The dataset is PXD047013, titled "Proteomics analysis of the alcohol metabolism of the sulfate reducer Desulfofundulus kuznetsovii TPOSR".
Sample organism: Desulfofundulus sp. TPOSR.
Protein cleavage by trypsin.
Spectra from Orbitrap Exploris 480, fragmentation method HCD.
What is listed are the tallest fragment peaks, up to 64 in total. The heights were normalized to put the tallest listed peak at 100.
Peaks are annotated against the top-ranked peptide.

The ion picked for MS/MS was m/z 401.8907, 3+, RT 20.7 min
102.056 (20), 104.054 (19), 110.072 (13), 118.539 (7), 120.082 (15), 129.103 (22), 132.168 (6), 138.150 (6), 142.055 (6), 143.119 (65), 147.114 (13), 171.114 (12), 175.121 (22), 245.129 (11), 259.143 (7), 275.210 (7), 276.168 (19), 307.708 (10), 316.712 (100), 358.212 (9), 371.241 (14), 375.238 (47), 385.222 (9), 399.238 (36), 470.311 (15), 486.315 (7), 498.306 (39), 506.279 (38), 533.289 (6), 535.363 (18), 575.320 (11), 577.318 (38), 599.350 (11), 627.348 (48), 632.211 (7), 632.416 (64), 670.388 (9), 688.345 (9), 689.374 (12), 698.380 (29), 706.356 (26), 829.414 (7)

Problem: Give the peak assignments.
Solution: 175.121 y1 +R, 276.168 y2 +T, 375.238 y3 +V, 506.279 y4 +M, 577.318 y5 +A, 706.356 y6 +E, 399.238 b3 +REL, 498.306 b4 +V, 627.348 b5 +E, 698.380 b6 +A, 259.143 y2-NH3, 358.212 y3-NH3, 245.129 y4-NH3++, 688.345 y6-H2O, 371.241 a3, 470.311 a4, 599.350 a5, 670.388 a6, 102.056 imm(E), 104.054 imm(M)

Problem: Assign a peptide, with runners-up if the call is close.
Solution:
- RELVEAMVTR | 99%